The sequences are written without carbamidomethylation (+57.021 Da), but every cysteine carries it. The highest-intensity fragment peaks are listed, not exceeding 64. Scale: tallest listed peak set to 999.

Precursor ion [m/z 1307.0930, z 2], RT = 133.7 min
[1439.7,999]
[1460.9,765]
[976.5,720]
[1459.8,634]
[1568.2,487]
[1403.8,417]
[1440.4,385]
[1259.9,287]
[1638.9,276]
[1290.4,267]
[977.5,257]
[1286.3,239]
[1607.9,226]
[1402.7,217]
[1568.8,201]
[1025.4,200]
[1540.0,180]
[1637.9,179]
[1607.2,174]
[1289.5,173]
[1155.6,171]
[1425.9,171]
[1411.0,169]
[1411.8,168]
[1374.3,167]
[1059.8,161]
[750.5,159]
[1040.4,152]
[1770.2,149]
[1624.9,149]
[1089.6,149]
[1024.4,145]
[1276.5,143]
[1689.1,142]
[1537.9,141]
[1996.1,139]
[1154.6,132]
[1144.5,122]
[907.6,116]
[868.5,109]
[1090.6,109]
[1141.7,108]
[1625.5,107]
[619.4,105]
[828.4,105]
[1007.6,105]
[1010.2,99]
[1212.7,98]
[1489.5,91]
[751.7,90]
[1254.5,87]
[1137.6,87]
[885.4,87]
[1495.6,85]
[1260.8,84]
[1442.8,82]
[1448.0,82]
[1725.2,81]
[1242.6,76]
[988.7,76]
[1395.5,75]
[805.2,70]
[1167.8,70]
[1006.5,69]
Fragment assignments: 619.4: y5, 750.5: y6, 976.5: y8, 1089.6: y9, 1402.7: y12, 1459.8: y13, 1007.6: b8, 1154.6: b9, 1395.5: b12, 1637.9: b14, 1137.6: b9-NH3, 977.5: y8+i, 1090.6: y9+i
Best match: NVIIEDCYFGPSELPEMGSWNR (90%)
Modified residues: only the fixed ones
Mass error: +1.5 ppm
Share of listed intensity explained: 24%
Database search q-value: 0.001
Source protein: Rhamnogalacturonase A/B/Epimerase-like pectate lyase domain-containing protein (NWMN_1855, A0A0H3KHK9)
Position in protein: 191-212
Organism: Staphylococcus aureus
Measured neutral mass: 2612.171 Da
Order not shown by the fragments: N1-Y8, P11-S12, P15-E16, G18-R22

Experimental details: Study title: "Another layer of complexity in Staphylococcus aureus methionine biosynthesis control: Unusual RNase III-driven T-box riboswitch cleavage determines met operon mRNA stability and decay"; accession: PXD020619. Sample origin: Staphylococcus aureus subsp. aureus str. Newman. The proteins were cleaved with trypsin. Note that fragmentation was by CID. MS2 resolution: low (0.5 m/z tolerance).